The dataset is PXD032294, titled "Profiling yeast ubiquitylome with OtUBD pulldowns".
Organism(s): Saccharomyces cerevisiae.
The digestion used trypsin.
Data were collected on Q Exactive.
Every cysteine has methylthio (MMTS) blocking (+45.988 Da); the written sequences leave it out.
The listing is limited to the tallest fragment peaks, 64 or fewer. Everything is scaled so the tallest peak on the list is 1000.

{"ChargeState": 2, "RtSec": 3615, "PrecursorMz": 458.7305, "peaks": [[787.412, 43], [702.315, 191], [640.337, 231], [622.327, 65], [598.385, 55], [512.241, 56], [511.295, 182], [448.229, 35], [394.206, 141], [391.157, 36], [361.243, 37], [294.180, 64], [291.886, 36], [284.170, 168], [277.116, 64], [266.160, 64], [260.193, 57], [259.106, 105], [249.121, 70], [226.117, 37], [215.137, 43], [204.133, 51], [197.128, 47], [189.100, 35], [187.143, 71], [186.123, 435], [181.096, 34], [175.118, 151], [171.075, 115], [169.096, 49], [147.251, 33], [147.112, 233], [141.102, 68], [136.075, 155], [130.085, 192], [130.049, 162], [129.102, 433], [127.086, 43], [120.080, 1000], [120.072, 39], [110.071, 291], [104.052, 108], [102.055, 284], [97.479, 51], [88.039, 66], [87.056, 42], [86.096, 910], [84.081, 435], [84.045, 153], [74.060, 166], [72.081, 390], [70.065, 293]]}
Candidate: [Acetyl]-SFENLHK 99%
Formula: C41H61N11O13; Theoretical neutral mass: 915.4450 Da; Matched intensity: 64%; Organism: Saccharomyces cerevisiae; Precursor neutral mass: 915.446 Da
Labelled peaks: y1+ 147.11, y2+ 284.17, y4+ 511.30, y5+ 640.34, y6+ 787.41, y6++ 394.21, b1+ 130.05, b2+ 277.12, y1-H2O+ 129.10, y1-NH3+ 130.09, y2-H2O+ 266.16, y5-H2O+ 622.33, b2-H2O+ 259.11, a1+ 102.06, a2+ 249.12, internal FEN 391.16, imm E-H2O 84.05, imm K-NH3 84.08, imm L/I 86.10, imm N 87.06, imm H 110.07, imm F 120.08